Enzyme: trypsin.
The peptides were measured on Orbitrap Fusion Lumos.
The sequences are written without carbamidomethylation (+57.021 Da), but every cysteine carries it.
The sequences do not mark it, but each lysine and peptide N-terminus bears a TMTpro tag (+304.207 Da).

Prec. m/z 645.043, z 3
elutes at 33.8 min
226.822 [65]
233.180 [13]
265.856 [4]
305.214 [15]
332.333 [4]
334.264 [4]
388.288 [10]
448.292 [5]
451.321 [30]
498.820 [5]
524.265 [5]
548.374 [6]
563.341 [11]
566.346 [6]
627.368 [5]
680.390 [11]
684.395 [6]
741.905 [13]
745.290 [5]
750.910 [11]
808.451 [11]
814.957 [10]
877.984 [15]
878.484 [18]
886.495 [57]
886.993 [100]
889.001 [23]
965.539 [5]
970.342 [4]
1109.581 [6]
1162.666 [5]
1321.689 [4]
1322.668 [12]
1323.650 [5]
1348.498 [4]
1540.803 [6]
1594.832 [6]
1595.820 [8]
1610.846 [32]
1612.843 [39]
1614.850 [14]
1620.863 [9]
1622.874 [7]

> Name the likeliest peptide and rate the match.
SKATEQNDK (firm)

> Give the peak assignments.
451.321 → y1
566.346 → y2
680.390 → y3
808.451 → y4
1109.581 → y7
448.292 → b3²⁺
498.820 → b4²⁺
563.341 → b5²⁺
627.368 → b6²⁺
684.395 → b7²⁺
741.905 → b8²⁺
305.214 → intact tag

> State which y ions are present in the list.
y1, y2, y3, y4 and y7.